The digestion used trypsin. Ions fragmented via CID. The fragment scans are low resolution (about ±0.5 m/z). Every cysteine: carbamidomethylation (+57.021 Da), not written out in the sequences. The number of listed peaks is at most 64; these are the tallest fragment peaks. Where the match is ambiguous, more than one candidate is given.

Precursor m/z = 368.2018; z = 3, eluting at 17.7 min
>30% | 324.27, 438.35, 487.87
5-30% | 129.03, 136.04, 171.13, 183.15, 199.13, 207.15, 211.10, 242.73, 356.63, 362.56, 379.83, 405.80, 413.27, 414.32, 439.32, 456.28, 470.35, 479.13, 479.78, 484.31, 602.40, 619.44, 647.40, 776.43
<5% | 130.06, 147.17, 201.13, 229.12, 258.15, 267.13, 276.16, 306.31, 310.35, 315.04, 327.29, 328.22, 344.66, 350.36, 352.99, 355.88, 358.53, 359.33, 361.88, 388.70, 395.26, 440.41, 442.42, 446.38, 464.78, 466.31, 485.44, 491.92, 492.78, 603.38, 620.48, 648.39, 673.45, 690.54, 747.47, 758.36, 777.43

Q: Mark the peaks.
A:
487.87: y8²⁺
438.35: y7²⁺
324.27: y5²⁺
479.13: b8²⁺ or y8-H2O²⁺
413.27: y3
362.56: p-H2O³⁺
776.43: y6
647.40: y5
484.31: y4
456.28: b4
602.40: b5-NH3
207.15: y3²⁺
619.44: b5
136.04: Y immonium
242.73: y4²⁺
777.43: y6+i
276.16: y2
648.39: y5+i
388.70: y6²⁺
147.17: y1
673.45: b6-NH3
466.31: y4-H2O
758.36: y6-H2O
485.44: y4+i
395.26: y3-H2O
690.54: b6
327.29: b3
603.38: b5-NH3+i
620.48: b5+i

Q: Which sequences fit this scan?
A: KVVEYAHEK [99%]

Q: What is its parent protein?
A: Fructose-bisphosphate aldolase (fba, P67477), residues 122 to 130.

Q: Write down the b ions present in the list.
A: b3, b4, b5 and b6.